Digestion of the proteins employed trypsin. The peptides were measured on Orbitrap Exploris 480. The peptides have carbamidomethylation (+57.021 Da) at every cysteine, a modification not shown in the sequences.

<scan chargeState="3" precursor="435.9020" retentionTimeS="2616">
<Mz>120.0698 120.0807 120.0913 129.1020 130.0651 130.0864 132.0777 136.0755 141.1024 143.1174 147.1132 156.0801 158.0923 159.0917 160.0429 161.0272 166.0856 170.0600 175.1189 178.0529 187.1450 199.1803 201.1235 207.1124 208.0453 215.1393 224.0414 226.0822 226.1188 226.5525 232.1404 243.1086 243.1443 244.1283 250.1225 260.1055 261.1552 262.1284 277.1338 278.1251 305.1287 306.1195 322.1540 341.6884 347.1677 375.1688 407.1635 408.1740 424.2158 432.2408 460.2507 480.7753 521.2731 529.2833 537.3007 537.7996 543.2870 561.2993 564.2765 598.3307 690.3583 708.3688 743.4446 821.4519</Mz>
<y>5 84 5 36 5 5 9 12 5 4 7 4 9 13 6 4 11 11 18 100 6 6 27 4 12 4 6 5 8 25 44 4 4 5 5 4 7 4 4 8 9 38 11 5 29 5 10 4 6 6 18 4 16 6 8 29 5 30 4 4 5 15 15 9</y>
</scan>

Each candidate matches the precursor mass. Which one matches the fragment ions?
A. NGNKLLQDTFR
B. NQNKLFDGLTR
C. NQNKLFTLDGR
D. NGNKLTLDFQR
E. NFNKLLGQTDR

C, NQNKLFTLDGR. Matched fragment ions of the b and y series: 1 for A, 6 for B, 9 for C, 1 for D and 1 for E.

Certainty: very high, 99%
Fragment annotation: 120.08 [F immonium], 158.09 [y1-NH3], 175.12 [y1], 226.08 [b2-NH3], 232.14 [y2], 243.11 [b2], 347.17 [y3], 460.25 [y4], 543.29 [y5-H2O], 561.30 [y5], 598.33 [b5], 690.36 [y6-H2O], 708.37 [y6], 821.45 [y7]